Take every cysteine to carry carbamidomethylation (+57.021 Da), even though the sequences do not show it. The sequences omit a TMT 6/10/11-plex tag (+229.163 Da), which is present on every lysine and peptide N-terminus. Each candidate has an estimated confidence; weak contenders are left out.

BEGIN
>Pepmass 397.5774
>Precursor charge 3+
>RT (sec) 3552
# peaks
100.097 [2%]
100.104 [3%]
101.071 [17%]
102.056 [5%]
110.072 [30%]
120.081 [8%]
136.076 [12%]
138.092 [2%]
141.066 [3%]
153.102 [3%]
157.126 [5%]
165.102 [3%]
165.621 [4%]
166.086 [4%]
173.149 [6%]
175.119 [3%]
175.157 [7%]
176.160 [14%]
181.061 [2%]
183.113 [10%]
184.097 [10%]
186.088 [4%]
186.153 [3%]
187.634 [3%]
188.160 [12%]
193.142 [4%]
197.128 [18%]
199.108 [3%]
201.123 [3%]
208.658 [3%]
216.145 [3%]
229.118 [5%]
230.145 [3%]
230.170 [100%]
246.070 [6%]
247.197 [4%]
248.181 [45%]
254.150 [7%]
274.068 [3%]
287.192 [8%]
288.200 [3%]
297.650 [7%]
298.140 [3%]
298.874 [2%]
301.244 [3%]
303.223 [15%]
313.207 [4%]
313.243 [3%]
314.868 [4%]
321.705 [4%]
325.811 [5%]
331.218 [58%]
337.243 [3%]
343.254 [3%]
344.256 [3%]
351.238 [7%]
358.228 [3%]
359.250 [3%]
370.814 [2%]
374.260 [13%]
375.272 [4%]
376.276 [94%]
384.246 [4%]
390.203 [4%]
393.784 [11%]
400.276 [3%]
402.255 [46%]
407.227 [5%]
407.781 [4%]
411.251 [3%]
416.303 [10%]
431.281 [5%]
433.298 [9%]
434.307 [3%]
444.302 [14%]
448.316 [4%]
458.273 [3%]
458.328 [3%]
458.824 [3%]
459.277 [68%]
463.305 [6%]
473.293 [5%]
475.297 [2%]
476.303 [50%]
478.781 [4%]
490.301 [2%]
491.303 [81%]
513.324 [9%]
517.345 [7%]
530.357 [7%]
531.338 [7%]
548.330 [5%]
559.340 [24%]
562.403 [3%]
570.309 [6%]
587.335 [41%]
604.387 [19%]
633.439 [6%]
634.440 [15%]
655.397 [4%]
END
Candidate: TAGQLDK
Conf.: 98%
Explained intensity: 54%; Source protein: Inter-alpha-trypsin inhibitor heavy chain 4 (ITIH4, A0A8C0M760); Protein positions: 294-300; Organism: Canis lupus; Order taken from the database: none
Interpreted peaks: {"376.276": "y1", "491.303": "y2", "604.387": "y3", "331.218": "b1", "402.255": "b2", "459.277": "b3", "587.335": "b4", "359.250": "y1-NH3", "473.293": "y2-H2O", "384.246": "b2-H2O", "570.309": "b4-NH3", "303.223": "a1", "374.260": "a2", "431.281": "a3", "559.340": "a4", "186.088": "internal GQ", "201.123": "internal LD-CO", "229.118": "internal LD", "101.071": "immonium Q", "230.170": "cleaved tag"}

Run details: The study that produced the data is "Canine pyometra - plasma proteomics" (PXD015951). The sample derives from Canis lupus familiaris. Sample conditions: material: blood plasma. Digestion protease: trypsin. Spectrometer: Q Exactive Plus.